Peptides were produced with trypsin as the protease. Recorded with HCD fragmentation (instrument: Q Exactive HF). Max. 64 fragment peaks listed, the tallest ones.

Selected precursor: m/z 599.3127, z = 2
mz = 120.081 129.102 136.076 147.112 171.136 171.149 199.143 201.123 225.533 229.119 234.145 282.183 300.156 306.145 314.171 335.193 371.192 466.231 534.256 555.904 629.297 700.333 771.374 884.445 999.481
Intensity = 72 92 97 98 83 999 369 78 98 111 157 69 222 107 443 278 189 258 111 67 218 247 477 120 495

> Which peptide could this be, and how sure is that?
{"VVDLAAYMTSK": 0.99}

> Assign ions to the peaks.
* 129.102 = y1-H2O
* 136.076 = immonium Y
* 147.112 = y1
* 171.149 = a2
* 199.143 = b2
* 201.123 = int(DL-CO)
* 229.119 = int(DL)
* 234.145 = y2
* 300.156 = int(DLA)
* 306.145 = y5-H2O++
* 314.171 = b3
* 335.193 = y3
* 371.192 = int(DLAA)
* 466.231 = y4
* 629.297 = y5
* 700.333 = y6
* 771.374 = y7
* 884.445 = y8
* 999.481 = y9